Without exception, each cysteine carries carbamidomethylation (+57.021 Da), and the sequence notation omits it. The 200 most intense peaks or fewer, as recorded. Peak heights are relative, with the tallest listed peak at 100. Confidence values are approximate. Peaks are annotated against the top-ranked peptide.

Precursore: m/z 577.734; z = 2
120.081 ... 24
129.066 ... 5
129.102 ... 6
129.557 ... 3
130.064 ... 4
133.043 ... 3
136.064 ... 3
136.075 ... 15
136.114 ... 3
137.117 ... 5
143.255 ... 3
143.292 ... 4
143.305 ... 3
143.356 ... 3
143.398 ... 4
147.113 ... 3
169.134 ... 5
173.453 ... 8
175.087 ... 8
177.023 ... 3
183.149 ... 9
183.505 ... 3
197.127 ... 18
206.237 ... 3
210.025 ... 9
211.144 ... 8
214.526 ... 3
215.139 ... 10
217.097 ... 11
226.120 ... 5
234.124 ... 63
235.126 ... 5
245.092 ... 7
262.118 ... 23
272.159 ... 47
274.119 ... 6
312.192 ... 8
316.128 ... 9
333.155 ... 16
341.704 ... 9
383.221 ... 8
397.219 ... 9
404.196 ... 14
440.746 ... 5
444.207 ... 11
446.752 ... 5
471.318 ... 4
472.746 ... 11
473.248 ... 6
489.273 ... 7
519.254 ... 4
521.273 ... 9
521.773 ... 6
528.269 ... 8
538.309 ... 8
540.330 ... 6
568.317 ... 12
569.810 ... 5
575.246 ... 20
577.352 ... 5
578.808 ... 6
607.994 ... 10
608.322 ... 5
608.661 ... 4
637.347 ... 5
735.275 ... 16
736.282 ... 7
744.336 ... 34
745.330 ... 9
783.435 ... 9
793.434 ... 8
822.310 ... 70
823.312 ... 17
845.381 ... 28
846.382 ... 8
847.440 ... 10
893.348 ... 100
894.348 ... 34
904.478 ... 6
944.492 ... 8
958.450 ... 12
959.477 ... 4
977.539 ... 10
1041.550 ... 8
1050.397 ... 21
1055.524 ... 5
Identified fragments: 272.159 (y2), 444.207 (y4), 575.246 (y5), 735.275 (y6), 822.310 (y7), 893.348 (y8), 262.118 (b2), 333.155 (b3), 245.092 (b2-NH3), 316.128 (b3-NH3), 234.124 (a2), 120.081 (immonium F), 133.043 (immonium C(cam)), 235.126 (a2 isotope), 736.282 (y6 isotope), 823.312 (y7 isotope), 894.348 (y8 isotope)
ID: NFASCMGDSR[Label:13C(6)15N(4)] (99%)
Elemental formula: C38[13C]6H69N11[15N]4O17S2
Bonds covered: 6 of 9
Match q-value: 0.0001
Species: Homo sapiens
Measured neutral mass: 1153.453 Da

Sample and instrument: Sample: Homo sapiens. Experimental condition: strain: HEK293T; material: cells; extract: FLAG pull-down of PP7-tagged RNA. Digest: trypsin. Instrument used: Orbitrap Fusion. Fragmentation used: HCD.